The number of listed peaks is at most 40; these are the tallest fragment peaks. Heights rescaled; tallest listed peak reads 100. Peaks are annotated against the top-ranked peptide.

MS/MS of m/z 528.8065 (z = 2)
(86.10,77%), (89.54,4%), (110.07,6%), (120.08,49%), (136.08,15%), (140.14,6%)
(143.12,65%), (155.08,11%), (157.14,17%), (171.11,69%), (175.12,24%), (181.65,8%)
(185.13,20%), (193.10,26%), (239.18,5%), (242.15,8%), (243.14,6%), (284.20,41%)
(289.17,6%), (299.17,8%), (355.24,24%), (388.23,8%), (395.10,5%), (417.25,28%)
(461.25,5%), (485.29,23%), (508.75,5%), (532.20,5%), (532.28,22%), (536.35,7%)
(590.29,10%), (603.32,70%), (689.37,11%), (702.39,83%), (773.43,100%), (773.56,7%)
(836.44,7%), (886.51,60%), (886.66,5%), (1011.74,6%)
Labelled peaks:
175.12 → y1 +R
417.25 → y3 +LE
532.28 → y4 +D
603.32 → y5 +A
702.39 → y6 +V
773.43 → y7 +A
886.51 → y8 +L
171.11 → b2 +AV
284.20 → b3 +L
355.24 → b4 +A
143.12 → a2
157.14 → int LA-28
185.13 → int LA
242.15 → int AVA
86.10 → L/I immonium
Matches: {"AVLAVADLER": "near certain, 99%"}
Elemental formula: C46H81N13O15
Calculated monoisotopic mass: 1055.5975 Da
Explained intensity: 74%
Cleavages seen: 7 of 9
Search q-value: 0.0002
Precursor neutral mass: 1055.598 Da
Residues the ladder does not order: A1-V2, L8-E9

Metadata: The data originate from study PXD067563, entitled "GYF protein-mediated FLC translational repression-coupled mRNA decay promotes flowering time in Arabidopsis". Species sampled: Arabidopsis thaliana. Sample details: material: seedlings; time: 1 week old; genotype: gyf-1 complemented with pGYF1-GYF1-GFP; treatment: GFP-Trap pull-down; extract: GFP-Trap immunoprecipitate, on-bead digest. The peptides come from proteins digested with trypsin. Fragment spectra were generated by HCD and measured on Orbitrap Eclipse.